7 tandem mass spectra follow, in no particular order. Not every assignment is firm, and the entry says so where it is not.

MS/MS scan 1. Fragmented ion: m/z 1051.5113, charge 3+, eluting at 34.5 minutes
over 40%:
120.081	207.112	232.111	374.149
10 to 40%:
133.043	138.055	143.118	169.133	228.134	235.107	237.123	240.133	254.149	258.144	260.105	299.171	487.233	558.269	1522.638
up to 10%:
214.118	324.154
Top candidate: C(+57.02)VNLAPGFRC(+57.02)DAC(+57.02)PVGFSGPVLQGVGISFA - about even
Precursor neutral mass: 3151.512 Da
Explained peaks: 120.081 -> Imm-F; 133.043 -> a1; 207.112 -> internal-FS-CO; 214.118 -> internal-VN; 228.134 -> internal-NL; 232.111 -> a2; 235.107 -> internal-FS; 237.123 -> y2; 240.133 -> internal-GIS-H2O; 254.149 -> internal-PVG; 258.144 -> internal-GIS; 260.105 -> b2; 299.171 -> internal-NLA; 324.154 -> y3; 374.149 -> b3; 487.233 -> b4; 558.269 -> b5

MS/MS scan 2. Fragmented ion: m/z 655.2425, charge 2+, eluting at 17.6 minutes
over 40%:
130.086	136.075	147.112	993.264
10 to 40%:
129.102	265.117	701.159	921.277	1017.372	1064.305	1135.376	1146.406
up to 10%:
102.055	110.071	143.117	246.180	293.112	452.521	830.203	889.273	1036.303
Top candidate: YEGC(+57.02)C(+57.02)EGDAVK plus a sodium ion in place of a proton (+21.982 Da), site not determined - highly likely
Precursor neutral mass: 1308.470 Da
Explained peaks: 102.055 -> Imm-E; 129.102 -> y1-H2O; 130.086 -> y1-NH3; 136.075 -> Imm-Y; 147.112 -> y1; 246.180 -> y2; 265.117 -> a2; 293.112 -> b2; 993.264 -> b8; 1017.372 -> y9; 1036.303 -> a9; 1064.305 -> b9; 1146.406 -> y10

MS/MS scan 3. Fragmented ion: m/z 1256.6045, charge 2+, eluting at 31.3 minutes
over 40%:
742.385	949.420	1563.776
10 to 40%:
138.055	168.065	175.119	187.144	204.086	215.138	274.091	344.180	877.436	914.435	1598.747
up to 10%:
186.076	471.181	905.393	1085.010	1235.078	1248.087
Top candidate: TLEIPGNSDPNIIPDGDFSSFVR, carrying a sodium ion in place of a proton (+21.982 Da) at an undetermined site - about even
Precursor neutral mass: 2511.194 Da
Explained peaks: 175.119 -> y1; 187.144 -> a2; 215.138 -> b2; 344.180 -> b3; 742.385 -> y6; 914.435 -> y8; 949.420 -> b9; 1085.010 -> y20^2+; 1248.087 -> precursor-NH3^2+; 1563.776 -> y14

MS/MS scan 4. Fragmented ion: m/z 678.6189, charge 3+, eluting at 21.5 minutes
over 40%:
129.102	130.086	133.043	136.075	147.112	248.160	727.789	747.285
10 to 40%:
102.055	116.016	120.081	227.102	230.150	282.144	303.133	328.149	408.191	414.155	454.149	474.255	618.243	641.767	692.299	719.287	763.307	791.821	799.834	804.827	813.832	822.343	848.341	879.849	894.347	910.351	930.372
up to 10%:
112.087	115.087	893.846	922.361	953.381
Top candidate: C(+57.02)N(-17.03)RGFEYSERGDATC(+57.02)TK - more likely than not
Precursor neutral mass: 2032.835 Da
Explained peaks: 102.055 -> Imm-E; 112.087 -> Imm-R-NH3; 120.081 -> Imm-F; 129.102 -> y1-H2O; 130.086 -> y1-NH3; 133.043 -> a1; 136.075 -> Imm-Y; 147.112 -> y1; 230.150 -> y2-H2O; 248.160 -> y2; 408.191 -> y3; 414.155 -> b3; 454.149 -> b4-NH3; 618.243 -> b5; 641.767 -> b10^2+; 719.287 -> a6; 727.789 -> b12^2+; 747.285 -> b6; 763.307 -> b13^2+; 804.827 -> b14-H2O^2+; 813.832 -> b14^2+; 893.846 -> b15^2+; 894.347 -> b15^2+ iso1; 910.351 -> b7

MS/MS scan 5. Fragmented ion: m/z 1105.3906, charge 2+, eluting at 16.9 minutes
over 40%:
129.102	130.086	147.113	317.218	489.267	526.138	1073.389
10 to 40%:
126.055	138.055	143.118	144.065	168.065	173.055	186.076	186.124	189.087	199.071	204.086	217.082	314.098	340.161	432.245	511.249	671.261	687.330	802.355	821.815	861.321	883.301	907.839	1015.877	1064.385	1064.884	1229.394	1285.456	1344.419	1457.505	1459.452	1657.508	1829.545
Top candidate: DTDGDGKGDAC(+57.02)DDDM(+15.99)DGDGIK + a sodium ion in place of a proton (+21.982 Da) (site open) - highly likely
Precursor neutral mass: 2208.767 Da
Explained peaks: 129.102 -> y1-H2O; 130.086 -> y1-NH3; 147.113 -> y1; 173.055 -> internal-DG; 186.124 -> internal-GK; 189.087 -> a2; 199.071 -> b2-H2O; 217.082 -> b2; 314.098 -> b3-H2O; 317.218 -> y3; 432.245 -> y4; 489.267 -> y5; 526.138 -> b5; 687.330 -> y7-CH4SO; 802.355 -> y8-CH4SO; 883.301 -> b9; 1073.389 -> precursor-CH4SO^2+; 1229.394 -> b12; 1344.419 -> b13; 1459.452 -> b14; 1657.508 -> b16-CH4SO

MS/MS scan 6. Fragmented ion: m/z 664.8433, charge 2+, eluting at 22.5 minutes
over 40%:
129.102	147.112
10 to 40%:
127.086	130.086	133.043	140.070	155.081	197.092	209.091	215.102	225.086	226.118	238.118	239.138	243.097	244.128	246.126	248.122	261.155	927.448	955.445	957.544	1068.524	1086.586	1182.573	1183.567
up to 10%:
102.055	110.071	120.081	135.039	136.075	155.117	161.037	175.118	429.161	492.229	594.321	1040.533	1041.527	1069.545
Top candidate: (+26.02)-DTEGLRQELNK - highly likely
Modified residues: an acetaldehyde adduct on the N-terminus
Theoretical neutral mass: 1327.6732 Da
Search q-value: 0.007
Precursor neutral mass: 1327.672 Da
Stretches of unproven order: L5-E8
Explained peaks: 102.055 -> Imm-E; 129.102 -> y1-H2O; 130.086 -> y1-NH3; 147.112 -> y1; 215.102 -> a2; 225.086 -> b2-H2O; 243.097 -> b2; 244.128 -> y2-NH3; 261.155 -> y2; 429.161 -> b4; 594.321 -> y10^2+; 927.448 -> a8; 955.445 -> b8; 957.544 -> y8; 1040.533 -> a9; 1068.524 -> b9; 1086.586 -> y9; 1182.573 -> b10; 1183.567 -> b10 iso1

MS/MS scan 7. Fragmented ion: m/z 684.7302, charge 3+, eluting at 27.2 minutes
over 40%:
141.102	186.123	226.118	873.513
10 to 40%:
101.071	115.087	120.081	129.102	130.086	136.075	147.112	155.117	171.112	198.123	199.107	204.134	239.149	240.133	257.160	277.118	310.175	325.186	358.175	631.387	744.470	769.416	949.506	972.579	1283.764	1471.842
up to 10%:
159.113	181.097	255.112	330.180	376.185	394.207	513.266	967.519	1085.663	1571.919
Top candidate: (+57.02)-KAPQVSTPTLVEIGRTLGK - highly likely
Modified residues: carbamidomethylation on the N-terminus
Theoretical neutral mass: 2051.1739 Da
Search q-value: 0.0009
Precursor neutral mass: 2051.169 Da
Stretches of unproven order: P3-V5, S6-T7, P8-T9, G14-T16
Explained peaks: 101.071 -> Imm-Q; 120.081 -> b2-H2O^2+; 129.102 -> y1-H2O; 130.086 -> y1-NH3; 147.112 -> y1; 159.113 -> y3^2+; 171.112 -> internal-IG; 181.097 -> internal-TP-H2O; 186.123 -> b1; 198.123 -> internal-PQ-CO; 199.107 -> internal-TP; 204.134 -> y2; 226.118 -> internal-PQ; 239.149 -> b2-H2O; 240.133 -> b2-NH3; 257.160 -> b2; 325.186 -> internal-PQV; 513.266 -> internal-PQVST; 631.387 -> y6; 744.470 -> y7; 769.416 -> b7; 873.513 -> y8; 949.506 -> b9-H2O; 967.519 -> b9; 972.579 -> y9; 1085.663 -> y10; 1283.764 -> y12; 1471.842 -> y14

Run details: Species of origin: Equus caballus. The sample was digested using trypsin. Spectra were acquired on Q Exactive.